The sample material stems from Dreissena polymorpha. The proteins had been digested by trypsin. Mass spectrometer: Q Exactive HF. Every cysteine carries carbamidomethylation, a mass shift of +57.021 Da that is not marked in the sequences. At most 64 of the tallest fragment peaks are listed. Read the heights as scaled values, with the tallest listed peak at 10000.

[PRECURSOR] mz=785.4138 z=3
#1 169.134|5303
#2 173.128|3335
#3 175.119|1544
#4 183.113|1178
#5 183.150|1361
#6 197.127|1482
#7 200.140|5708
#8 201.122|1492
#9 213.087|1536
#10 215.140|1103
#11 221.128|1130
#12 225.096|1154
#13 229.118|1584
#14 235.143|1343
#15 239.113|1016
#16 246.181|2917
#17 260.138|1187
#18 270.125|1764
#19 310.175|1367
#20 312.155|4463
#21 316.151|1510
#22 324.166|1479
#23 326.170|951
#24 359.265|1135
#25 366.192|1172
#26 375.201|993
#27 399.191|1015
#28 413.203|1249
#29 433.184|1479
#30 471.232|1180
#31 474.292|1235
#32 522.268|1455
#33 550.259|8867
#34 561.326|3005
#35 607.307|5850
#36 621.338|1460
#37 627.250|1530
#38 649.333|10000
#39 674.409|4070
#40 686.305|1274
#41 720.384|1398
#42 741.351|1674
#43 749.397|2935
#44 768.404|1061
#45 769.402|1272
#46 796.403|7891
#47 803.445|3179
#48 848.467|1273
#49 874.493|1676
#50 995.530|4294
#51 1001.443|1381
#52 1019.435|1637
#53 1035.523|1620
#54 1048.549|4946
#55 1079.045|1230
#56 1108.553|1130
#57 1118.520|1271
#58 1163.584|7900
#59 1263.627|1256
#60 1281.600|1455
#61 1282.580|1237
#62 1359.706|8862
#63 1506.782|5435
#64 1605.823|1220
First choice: AKPDISHVFPVDSSAELSDIVK
Chance of being right: 0.99
Elemental formula: C105H168N26O35
Mass error: +1.3 ppm
Order not shown by the fragments: A1-K2, P3-H7, P10-V11, V21-K22
Fragment annotation: 183.113 is b2-NH3; 200.140 is b2; 246.181 is y2; 312.155 is internal PVD; 316.151 is internal DIS; 324.166 is internal SHV; 326.170 is internal PDI; 359.265 is y3; 366.192 is b7-H2O²⁺; 375.201 is b7²⁺; 399.191 is internal PVDS; 413.203 is internal PDIS; 474.292 is y4; 550.259 is internal PDISH; 561.326 is y5; 649.333 is internal PDISHV; 674.409 is y6; 749.397 is b7; 803.445 is y7; 848.467 is b8; 874.493 is y8; 995.530 is b9; 1048.549 is y10; 1163.584 is y11; 1359.706 is y13; 1506.782 is y14; 1605.823 is y15